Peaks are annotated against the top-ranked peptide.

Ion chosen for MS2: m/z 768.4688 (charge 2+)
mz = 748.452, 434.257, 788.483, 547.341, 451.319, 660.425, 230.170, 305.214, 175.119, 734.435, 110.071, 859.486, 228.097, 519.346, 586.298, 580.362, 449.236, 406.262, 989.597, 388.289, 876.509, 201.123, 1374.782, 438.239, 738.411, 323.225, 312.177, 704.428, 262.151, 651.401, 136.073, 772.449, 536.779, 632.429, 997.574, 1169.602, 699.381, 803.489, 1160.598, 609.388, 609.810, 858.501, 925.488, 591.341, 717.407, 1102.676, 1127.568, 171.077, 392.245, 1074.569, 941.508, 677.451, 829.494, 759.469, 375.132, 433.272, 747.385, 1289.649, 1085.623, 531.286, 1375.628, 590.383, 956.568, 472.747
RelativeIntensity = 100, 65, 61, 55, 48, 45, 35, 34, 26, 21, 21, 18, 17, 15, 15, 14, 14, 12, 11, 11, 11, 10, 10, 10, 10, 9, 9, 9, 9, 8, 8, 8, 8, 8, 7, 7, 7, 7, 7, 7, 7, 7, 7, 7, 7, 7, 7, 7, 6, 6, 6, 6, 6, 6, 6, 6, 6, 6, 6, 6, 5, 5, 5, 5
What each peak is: 451.319 is y1, 580.362 is y2, 651.401 is y3, 748.452 is y4, 876.509 is y5, 989.597 is y6, 1102.676 is y7, 434.257 is b1, 547.341 is b2, 660.425 is b3, 788.483 is b4, 956.568 is b6, 1085.623 is b7, 858.501 is y5-H2O, 859.486 is y5-NH3, 406.262 is a1, 519.346 is a2, 632.429 is a3, 759.469 is precursor-H2O++, 305.214 is tag ion
Best hit: (+304.21)-EIIQPAEK(+304.21)
How sure: high, 99%
Formula: C57[13C]14H120N12[15N]4O20
Monoisotopic mass: 1534.9216 Da
Error: +0.9 ppm
Matched intensity: 56%
Bond coverage: 7 of 7
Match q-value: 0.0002
From protein: Periostin (Postn, Q62009)
Position in protein: 492-499
Order not shown by the fragments: none

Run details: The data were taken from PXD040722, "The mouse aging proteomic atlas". The origin of the sample is Mus musculus. Sample details: strain: C57BL/6J; genotype: wild type; mixed in run: ages 6, 15, 24 and 30 months. Proteins were subjected to digestion with trypsin. Instrument = Orbitrap Fusion Lumos.